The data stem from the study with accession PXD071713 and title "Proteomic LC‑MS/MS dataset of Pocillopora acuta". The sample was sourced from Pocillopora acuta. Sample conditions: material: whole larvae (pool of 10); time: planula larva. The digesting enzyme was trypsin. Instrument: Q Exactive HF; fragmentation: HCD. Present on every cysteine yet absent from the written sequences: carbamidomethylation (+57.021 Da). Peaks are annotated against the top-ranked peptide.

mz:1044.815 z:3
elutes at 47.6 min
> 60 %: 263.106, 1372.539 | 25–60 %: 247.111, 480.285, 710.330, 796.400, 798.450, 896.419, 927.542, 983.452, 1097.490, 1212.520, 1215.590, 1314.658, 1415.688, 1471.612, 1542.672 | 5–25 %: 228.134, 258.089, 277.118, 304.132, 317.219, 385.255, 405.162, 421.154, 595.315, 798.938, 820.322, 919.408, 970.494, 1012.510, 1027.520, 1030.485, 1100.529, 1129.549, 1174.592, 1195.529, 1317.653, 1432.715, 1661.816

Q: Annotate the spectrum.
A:
y3 +GIK	317.219
y4 +Y	480.285
y5 +D	595.315
y6 +D	710.330
y7 +W	896.419
y8 +S	983.452
y9 +N	1097.490
y10 +D	1212.520
y11 +C	1372.539
y12 +V	1471.612
y13 +A	1542.672
b11	1215.590
b12 +V	1314.658
b15 +FEA	1661.816
internal-FE	277.118

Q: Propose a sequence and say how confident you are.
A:
1. GKPLPESDYLDVFEAVCDNSWDDYGIK	99%

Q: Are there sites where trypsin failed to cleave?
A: No missed sites.

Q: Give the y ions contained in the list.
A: y3, y4, y5, y6, y7, y8, y9, y10, y11, y12 and y13.